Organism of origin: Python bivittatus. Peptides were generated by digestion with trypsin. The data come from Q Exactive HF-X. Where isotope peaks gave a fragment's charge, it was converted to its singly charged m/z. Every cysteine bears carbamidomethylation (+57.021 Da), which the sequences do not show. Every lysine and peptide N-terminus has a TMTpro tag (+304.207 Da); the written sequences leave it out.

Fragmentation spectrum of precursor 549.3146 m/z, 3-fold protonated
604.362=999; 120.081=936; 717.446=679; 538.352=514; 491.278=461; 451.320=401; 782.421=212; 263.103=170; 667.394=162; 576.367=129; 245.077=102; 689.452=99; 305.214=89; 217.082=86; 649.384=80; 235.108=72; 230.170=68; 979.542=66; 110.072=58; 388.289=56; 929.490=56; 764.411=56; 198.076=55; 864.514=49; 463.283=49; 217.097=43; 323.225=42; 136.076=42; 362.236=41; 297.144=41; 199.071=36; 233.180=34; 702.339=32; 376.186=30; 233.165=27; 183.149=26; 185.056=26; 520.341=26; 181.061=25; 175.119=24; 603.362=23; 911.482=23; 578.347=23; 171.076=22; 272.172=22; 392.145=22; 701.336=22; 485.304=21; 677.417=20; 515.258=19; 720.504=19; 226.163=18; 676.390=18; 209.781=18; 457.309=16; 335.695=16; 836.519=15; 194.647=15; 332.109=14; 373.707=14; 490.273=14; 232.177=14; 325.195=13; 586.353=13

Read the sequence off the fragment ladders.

Charge 3+ and m/z 549.3146 put the neutral mass of the precursor at 1644.922 Da.

Beginning at water plus a proton (19.018), read the y ions from the C-terminus:
y1 451.320: +432.302 = K(+304.21)
y2 538.352: +87.032 = S
y3 667.394: +129.042 = E
y4 782.421: +115.027 = D
y5 929.490: +147.069 = F
Last y ion to whole peptide (MH+): 716.44 = a gap of unknown composition

We read the b series from the N-terminus, starting from a proton (1.007):
b1 362.236: +361.229 = G with the terminal +304.21
b2 491.278: +129.042 = E
b3 604.362: +113.084 = L/I
b4 717.446: +113.084 = L/I
b5 864.514: +147.068 = F
b6 979.542: +115.028 = D
(MH+ - H2O) less the final b ion: 648.38 = a gap of unknown composition

matched_peptide = GELLFDESK; calculated_mass = 1644.922 Da. The steps do not tell L from I, so the letters chosen there are not shown by the ladders.

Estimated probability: 0.99
Peak assignments:
- Imm-F, 120.081
- internal ES-H2O, 199.071
- internal ES, 217.082
- y1^2+, 226.163
- internal FD-CO, 235.108
- internal DE, 245.077
- internal FD, 263.103
- tag ion, 305.214
- y3-H2O^2+, 325.195
- internal DES, 332.109
- b1, 362.236
- internal LFD, 376.186
- internal FDE, 392.145
- y1, 451.320
- a2, 463.283
- b2, 491.278
- y2-H2O, 520.341
- y2, 538.352
- a3, 576.367
- b3-H2O, 586.353
- b3, 604.362
- y3-H2O, 649.384
- y3, 667.394
- a4, 689.452
- b4, 717.446
- y4-H2O, 764.411
- y4, 782.421
- a5, 836.519
- b5, 864.514
- y5-H2O, 911.482
- y5, 929.490
- b6, 979.542